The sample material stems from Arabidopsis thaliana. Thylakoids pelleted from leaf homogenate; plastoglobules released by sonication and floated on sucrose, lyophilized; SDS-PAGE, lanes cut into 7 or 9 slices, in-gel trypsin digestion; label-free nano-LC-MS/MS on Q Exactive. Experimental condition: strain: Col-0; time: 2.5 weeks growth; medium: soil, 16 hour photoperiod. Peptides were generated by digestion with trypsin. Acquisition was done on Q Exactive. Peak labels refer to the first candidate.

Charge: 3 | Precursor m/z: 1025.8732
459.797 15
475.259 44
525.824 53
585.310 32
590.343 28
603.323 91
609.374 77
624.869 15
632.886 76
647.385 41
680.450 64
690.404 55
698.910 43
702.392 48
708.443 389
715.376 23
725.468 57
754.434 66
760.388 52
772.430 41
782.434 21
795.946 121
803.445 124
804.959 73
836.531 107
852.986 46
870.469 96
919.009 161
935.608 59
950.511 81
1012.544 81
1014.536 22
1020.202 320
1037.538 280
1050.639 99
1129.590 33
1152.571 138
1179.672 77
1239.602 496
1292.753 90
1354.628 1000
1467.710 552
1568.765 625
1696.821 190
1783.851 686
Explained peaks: y4 = 475.259; y5 +Q = 603.323; y6 +V = 702.392; y7 +T = 803.445; y8 +F = 950.511; y9 +S = 1037.538; y10 +D = 1152.571; y11 +S = 1239.602; y12 +D = 1354.628; y13 +I = 1467.710; y14 +T = 1568.765; y15 +Q = 1696.821; y16 +S = 1783.851; b5 = 609.374; b6 +V = 708.443; b7 +K = 836.531; b8 +V = 935.608; b9 +D = 1050.639; b9++ = 525.824; b10 +E = 1179.672; b10++ = 590.343; b11 +I = 1292.753; b12++ +S = 690.404; b13++ +Q = 754.434; b14++ +T = 804.959; b16++ +ID = 919.009; y5-H2O = 585.310; b8-NH3++ = 459.797; b14-H2O++ = 795.946; b15-NH3++ = 852.986; a6 = 680.450; precursor-NH3+++ = 1020.202
Sequence: RIEPLVKVDEISQTIDSDSFTVQNSVR, 0.99
Modified residues: none
Chemical formula: C132H219N37O47
Precursor mass error: +3.0 ppm
Share of listed intensity explained: 91%
Bond coverage: 19 of 26
Observed mass: 3074.598 Da
Order not fixed by the main ion series: R1-L5, N24-R27